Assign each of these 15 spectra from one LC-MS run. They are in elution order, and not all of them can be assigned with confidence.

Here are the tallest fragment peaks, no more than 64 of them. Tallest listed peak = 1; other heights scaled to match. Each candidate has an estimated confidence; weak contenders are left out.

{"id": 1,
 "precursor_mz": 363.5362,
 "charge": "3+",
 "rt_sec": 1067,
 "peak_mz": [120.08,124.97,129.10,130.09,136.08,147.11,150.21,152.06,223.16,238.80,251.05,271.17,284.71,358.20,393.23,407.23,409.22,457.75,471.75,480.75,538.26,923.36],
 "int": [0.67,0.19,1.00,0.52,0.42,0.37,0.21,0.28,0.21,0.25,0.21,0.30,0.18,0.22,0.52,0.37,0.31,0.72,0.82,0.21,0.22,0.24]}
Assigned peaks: none made
Best match: none found

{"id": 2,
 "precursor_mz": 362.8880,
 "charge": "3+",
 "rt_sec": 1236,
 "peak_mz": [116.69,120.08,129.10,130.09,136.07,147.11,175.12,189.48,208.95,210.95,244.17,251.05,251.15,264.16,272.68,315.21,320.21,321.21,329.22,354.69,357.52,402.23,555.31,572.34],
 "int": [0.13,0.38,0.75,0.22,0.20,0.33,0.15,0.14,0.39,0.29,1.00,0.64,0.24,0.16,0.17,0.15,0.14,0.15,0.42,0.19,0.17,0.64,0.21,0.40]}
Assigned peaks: none made
Best match: not identified

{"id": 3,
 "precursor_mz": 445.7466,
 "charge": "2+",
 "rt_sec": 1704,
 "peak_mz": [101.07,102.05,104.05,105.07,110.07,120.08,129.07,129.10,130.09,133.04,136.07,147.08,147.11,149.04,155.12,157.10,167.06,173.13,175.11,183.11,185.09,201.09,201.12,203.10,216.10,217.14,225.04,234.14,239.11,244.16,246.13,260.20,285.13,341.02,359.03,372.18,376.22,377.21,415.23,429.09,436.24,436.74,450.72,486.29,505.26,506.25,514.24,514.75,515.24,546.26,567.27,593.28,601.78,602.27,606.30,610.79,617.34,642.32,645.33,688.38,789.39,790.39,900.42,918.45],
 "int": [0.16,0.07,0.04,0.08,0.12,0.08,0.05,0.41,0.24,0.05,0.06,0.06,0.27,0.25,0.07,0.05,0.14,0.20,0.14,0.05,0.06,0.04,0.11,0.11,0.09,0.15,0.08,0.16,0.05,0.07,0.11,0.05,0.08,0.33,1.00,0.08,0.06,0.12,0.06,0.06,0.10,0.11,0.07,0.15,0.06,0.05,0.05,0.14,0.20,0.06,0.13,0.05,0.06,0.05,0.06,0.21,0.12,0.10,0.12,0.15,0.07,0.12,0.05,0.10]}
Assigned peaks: Imm-E (102.05), y1-H2O (129.10), y1-NH3 (130.09), y1 (147.11), a2 (175.11), b2-H2O (185.09), b2 (203.10), y2 (260.20), precursor-H2O++ (436.74), y4 (486.29), y6 (688.38)
Best match: TTTTPEIK
Confidence in the match: leaning

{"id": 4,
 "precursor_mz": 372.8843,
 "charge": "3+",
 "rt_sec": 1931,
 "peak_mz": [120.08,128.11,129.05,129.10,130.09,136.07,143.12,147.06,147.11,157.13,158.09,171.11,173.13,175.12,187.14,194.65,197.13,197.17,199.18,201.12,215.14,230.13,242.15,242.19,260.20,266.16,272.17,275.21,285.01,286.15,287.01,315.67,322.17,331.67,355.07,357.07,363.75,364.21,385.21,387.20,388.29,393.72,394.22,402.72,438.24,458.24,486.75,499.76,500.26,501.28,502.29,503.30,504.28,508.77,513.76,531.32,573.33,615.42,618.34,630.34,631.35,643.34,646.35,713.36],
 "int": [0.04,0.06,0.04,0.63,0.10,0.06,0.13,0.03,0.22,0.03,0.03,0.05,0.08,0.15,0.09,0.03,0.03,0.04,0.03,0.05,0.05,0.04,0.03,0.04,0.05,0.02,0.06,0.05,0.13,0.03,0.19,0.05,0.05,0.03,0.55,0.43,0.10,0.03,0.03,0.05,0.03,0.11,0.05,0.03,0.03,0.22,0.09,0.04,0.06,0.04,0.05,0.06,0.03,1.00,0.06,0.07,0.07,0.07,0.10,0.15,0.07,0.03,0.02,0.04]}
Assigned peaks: y1-NH3 (158.09), y1 (175.12), b2 (242.19), y8++ (402.72), y9++ (438.24), y10++ (502.29), y4 (504.28)
Best match: LKAGGSVESLR
Confidence in the match: doubtful
Close rivals: LKDRSQELK [doubtful]
The fragments do not clearly separate these candidates.

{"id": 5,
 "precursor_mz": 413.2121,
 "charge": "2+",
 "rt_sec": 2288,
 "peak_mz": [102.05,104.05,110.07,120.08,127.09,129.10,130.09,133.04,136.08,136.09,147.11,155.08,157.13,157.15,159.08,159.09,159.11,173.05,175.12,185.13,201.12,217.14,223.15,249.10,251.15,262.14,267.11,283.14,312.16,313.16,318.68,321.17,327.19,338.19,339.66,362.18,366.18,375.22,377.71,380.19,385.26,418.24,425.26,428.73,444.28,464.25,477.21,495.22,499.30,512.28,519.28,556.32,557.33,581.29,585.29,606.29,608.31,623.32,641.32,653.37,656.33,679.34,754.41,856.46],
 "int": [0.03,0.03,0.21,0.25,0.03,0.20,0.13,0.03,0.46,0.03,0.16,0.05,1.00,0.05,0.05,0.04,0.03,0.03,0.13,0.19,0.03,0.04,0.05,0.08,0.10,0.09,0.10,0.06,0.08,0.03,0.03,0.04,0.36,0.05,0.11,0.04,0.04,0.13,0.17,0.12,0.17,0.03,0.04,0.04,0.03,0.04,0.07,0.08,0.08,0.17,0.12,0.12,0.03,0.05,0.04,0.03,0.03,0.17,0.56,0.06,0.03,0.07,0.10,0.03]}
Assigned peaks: b2 (173.05), y1 (175.12), y6-NH3++ (318.68), y6++ (327.19), y3 (385.26), y4 (499.30), y5 (556.32), y6 (653.37)
Best match: DGPGNPLR
Confidence in the match: fairly confident
Intensity explained: 14% | Residues whose order the peaks leave open: D1-G2, P6-L7

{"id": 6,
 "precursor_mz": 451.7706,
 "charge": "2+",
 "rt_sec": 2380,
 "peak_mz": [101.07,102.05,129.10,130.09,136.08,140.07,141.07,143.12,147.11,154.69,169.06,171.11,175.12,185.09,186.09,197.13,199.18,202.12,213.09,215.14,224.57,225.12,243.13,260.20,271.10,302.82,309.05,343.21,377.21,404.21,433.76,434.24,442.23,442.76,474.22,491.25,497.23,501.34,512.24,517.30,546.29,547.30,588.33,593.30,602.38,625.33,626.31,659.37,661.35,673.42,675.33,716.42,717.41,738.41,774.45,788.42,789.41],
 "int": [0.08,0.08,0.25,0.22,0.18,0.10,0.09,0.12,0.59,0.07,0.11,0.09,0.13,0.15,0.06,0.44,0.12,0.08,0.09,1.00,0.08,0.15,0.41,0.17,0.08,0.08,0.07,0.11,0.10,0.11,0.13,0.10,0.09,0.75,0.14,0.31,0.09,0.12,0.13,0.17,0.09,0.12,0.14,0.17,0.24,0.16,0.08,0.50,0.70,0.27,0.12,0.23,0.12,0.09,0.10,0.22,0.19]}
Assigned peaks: none made
Best match: no reliable match

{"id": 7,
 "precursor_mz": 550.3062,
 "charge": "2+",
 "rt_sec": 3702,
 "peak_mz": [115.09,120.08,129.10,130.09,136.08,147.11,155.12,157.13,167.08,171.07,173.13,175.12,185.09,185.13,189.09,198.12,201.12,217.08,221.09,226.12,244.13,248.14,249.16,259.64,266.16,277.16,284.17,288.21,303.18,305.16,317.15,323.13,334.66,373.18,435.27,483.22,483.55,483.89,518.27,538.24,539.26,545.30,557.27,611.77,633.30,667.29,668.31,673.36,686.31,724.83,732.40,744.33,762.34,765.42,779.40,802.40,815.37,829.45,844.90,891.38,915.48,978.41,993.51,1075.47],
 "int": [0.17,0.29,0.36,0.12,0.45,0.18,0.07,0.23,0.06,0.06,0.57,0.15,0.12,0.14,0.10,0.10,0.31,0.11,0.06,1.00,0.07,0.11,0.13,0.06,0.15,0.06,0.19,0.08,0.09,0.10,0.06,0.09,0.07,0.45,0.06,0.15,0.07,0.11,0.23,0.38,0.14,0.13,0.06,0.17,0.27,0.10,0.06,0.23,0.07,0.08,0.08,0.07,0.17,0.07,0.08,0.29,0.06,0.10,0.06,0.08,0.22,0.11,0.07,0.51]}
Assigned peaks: a2 (157.13), y1 (175.12), b2 (185.13), y2 (303.18), y4 (545.30), y5 (673.36), y6 (802.40), y7 (915.48)
Best match: ALIEQIEQR
Confidence in the match: fairly confident
Intensity explained: 14% | Residues whose order the peaks leave open: A1-L2, I6-E7
Probably mixed in: LSPQFPSEEDSFHK, charge 3, m/z 549.92; its peaks: y1 (147.11), b2 (201.12), y2 (284.17), y4 (518.27), y5 (633.30), y6 (762.34), y7 (891.38), y8 (978.41), y9 (1075.47)

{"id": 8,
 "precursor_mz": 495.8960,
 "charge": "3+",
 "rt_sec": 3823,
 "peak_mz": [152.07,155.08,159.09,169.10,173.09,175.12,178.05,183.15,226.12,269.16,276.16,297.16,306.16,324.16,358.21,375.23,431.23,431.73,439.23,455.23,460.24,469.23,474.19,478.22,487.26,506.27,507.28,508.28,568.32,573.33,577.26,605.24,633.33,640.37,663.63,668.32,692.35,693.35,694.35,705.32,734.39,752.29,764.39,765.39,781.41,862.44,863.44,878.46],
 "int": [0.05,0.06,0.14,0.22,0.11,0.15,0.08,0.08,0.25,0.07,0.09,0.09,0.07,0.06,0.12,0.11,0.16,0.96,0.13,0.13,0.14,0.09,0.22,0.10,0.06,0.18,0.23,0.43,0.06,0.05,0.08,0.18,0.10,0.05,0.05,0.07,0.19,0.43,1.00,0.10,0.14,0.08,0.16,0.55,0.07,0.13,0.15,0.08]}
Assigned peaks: y4 (358.21), b4 (474.19), b5 (605.24), y6 (633.33), y7 (734.39), y8-H2O (863.44)
Best match: RSDDMFTFQGPGK
Confidence in the match: fairly confident
Intensity explained: 11% | Residues whose order the peaks leave open: R1-D4, F8-Q9, G10-K13
Probably mixed in: AGPAWMVTR, charge 2, m/z 494.75; its peaks: y1 (175.12), b3 (226.12), y2 (276.16), b4 (297.16), y4 (506.27), y5 (692.35)

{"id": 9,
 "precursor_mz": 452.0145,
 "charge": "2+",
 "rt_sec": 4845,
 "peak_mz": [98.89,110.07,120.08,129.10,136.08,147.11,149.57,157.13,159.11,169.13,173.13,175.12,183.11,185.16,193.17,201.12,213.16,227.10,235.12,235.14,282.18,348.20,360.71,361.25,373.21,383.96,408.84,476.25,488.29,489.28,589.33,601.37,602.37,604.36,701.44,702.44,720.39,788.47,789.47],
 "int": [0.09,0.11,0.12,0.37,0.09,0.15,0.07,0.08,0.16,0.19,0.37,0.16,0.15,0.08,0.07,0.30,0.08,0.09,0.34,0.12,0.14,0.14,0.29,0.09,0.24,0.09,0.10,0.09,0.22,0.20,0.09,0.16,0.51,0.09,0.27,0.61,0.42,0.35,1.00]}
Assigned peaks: none made
Best match: unidentified

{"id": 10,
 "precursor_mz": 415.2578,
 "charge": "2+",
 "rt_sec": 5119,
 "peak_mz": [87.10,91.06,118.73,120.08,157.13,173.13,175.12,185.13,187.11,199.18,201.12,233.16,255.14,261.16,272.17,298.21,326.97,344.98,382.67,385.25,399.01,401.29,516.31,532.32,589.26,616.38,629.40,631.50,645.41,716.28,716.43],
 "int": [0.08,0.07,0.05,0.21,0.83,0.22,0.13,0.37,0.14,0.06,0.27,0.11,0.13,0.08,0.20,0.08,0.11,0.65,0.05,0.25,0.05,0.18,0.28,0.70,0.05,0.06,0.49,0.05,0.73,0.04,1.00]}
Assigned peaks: a2 (173.13), y1 (175.12), b2 (201.12), y3 (401.29), y4 (516.31), y5 (629.40), y6 (716.43)
Best match: ISLDLLR
Confidence in the match: leaning
Close rivals: LSLDLLR [doubtful]; LSLDILR [doubtful]
The sequence fits with Ile and with Leu.

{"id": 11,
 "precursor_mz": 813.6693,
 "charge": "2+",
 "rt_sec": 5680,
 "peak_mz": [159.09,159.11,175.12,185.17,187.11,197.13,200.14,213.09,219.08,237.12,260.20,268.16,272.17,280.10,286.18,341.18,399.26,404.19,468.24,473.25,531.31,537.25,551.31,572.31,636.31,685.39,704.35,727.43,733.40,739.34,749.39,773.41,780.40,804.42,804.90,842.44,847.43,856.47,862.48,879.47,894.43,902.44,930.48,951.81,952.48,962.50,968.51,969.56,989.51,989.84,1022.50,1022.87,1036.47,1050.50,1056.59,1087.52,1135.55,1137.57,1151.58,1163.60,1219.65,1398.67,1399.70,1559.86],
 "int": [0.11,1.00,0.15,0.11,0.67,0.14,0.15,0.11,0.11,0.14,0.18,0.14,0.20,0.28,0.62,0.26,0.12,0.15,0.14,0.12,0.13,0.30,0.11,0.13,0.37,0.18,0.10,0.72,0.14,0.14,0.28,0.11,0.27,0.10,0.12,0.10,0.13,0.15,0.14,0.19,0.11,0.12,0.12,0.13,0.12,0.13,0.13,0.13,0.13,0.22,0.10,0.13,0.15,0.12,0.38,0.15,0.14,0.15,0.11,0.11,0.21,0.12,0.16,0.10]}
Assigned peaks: none made
Best match: no confident match

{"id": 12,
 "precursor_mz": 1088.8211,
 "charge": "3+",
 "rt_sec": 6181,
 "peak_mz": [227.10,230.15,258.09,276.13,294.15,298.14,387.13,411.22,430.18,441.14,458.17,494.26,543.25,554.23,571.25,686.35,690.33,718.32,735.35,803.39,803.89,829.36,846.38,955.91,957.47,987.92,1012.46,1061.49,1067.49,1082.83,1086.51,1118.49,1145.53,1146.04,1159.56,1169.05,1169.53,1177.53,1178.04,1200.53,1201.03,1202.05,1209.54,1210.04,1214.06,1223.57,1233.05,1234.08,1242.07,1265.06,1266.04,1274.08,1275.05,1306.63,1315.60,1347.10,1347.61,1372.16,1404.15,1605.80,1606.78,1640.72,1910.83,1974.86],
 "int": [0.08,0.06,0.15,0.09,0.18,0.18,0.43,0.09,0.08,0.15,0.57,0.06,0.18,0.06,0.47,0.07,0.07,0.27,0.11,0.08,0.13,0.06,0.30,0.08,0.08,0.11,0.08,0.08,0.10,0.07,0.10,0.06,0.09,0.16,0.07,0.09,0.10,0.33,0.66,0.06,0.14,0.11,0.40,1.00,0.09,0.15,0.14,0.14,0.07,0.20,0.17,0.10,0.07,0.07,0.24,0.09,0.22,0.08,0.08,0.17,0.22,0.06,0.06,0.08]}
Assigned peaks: none made
Best match: not identified

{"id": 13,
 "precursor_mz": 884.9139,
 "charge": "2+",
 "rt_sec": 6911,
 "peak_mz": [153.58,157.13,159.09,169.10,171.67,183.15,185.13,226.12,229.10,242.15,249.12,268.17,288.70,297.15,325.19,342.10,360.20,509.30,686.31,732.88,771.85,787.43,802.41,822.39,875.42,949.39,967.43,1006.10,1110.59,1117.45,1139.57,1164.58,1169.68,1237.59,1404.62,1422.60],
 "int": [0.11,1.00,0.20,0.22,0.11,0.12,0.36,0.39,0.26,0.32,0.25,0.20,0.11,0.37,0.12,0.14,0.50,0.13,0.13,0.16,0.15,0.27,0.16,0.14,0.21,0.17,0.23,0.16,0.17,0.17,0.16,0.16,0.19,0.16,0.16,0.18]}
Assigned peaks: none made
Best match: unassigned

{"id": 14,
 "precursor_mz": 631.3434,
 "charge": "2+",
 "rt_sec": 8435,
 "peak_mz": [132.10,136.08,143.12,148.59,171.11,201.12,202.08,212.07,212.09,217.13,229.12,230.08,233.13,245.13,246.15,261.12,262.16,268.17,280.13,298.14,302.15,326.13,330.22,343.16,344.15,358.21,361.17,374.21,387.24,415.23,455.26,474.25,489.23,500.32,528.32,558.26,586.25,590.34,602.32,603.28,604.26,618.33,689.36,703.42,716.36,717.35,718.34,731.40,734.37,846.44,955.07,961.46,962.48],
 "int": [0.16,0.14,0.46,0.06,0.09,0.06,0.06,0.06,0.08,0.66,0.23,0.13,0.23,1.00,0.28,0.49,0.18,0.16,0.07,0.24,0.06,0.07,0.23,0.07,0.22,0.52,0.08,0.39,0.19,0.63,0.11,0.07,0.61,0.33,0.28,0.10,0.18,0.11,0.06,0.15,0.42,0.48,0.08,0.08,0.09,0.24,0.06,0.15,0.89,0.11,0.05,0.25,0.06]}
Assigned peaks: none made
Best match: unassigned

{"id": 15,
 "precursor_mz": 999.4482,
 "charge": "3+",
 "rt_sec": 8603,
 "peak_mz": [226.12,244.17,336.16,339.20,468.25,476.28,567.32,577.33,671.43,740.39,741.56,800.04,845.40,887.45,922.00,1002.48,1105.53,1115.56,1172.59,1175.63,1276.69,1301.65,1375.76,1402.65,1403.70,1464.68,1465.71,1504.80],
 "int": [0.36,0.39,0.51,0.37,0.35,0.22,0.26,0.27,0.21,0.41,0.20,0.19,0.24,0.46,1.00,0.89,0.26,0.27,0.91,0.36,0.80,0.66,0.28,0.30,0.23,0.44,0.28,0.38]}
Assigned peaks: none made
Best match: no confident match

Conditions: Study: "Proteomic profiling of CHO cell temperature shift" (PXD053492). The sample derives from Cricetulus griseus. The sample: strain: CHO-K1 (monoclonal antibody producing); material: cells; medium: SFM-II; treatment: 37 °C (no shift). The digest was prepared with trypsin. Peptides were fragmented with HCD and the spectra were recorded on Orbitrap Eclipse.